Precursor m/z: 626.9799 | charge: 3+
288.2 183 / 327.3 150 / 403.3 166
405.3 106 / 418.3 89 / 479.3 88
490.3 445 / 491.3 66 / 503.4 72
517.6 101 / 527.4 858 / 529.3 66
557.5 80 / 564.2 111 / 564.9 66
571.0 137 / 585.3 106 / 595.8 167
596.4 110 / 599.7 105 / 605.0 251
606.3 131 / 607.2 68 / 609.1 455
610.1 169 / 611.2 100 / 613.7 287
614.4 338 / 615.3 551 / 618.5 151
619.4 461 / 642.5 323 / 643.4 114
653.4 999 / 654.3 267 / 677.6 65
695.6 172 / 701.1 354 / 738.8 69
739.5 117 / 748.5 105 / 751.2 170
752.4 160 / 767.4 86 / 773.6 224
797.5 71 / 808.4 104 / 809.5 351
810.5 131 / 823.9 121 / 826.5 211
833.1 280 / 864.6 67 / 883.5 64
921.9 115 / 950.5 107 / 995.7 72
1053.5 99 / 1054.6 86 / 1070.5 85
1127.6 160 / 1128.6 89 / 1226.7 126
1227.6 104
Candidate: ITTYYPSPFGVYSDLR [confident, 99%]
Calculated monoisotopic mass: 1877.9200 Da
Matched intensity: 67%
Cleavages seen: 12 of 15
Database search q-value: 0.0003
Neutral mass: 1877.918 Da
Fragment annotation:
y2 288.2
y3 403.3
y4 490.3
y5 653.4
y5++ 327.3
y6 752.4
y7 809.5
y7++ 405.3
y9 1053.5
y9++ 527.4
y10++ 571.0
y11++ 619.4
y12++ 701.1
y14++ 833.1
y15++ 883.5
b4 479.3
b5 642.5
b7 826.5
b9 1070.5
b10 1127.6
b10++ 564.2
b11 1226.7
b11++ 613.7
b12++ 695.6
b13++ 738.8
y13-H2O++ 773.6
y14-H2O++ 823.9
b7-H2O 808.4
b11-H2O++ 605.0
y4 isotope 491.3
b5 isotope 643.4
y5 isotope 654.3
y7 isotope 810.5
b10 isotope 1128.6
b11 isotope 1227.6

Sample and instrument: Sample details: run type: fraction series; organism: Methanosaeta and Candidatus Velamenicoccus archaeovorus (enrichment culture); material: cells; medium: methanogenic medium with limonene as carbon source; fraction: gel slice 10. Protease: trypsin. Instrument: LTQ Orbitrap Velos (fragmentation by CID). Fragments were measured at unit resolution, so match them within 0.5 m/z.